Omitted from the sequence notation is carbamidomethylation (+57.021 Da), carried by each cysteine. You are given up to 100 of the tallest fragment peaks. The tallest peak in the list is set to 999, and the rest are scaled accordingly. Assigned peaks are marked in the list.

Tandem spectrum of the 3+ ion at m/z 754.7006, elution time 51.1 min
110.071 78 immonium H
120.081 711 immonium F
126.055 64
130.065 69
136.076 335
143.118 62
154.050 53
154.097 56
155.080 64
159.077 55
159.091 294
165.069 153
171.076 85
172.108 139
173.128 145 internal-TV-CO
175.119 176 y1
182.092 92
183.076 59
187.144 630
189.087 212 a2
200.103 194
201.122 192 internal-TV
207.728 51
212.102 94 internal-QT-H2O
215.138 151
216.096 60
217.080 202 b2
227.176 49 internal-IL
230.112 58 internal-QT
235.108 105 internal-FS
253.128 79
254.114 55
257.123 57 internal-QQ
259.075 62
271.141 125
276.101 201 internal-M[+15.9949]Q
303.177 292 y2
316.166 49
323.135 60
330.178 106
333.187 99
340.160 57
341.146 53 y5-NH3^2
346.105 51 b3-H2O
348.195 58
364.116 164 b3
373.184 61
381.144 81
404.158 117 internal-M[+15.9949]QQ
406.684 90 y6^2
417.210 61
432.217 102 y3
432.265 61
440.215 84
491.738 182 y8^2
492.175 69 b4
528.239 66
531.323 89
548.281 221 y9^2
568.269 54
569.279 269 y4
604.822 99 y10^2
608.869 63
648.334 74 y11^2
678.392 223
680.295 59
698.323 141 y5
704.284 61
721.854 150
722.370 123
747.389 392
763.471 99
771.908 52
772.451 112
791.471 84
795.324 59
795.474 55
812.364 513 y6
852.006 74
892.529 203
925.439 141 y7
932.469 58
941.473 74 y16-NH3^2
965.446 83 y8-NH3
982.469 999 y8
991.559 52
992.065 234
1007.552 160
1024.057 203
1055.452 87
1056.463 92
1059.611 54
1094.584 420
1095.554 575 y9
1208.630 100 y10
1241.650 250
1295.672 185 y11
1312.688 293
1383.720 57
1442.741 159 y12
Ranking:
1. SEM[+15.9949]QQTVFSILGINEHEQR [confident]
Molecular formula: C95H152N28O34S
Calculated monoisotopic mass: 2261.0746 Da
Error: +2.4 ppm
Backbone bonds with an ion: 15 of 18
Order taken from the database: S1-E2, Q5-V7

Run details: The protein sample was treated with trypsin for digestion. Which instrument and fragmentation? Q Exactive and HCD.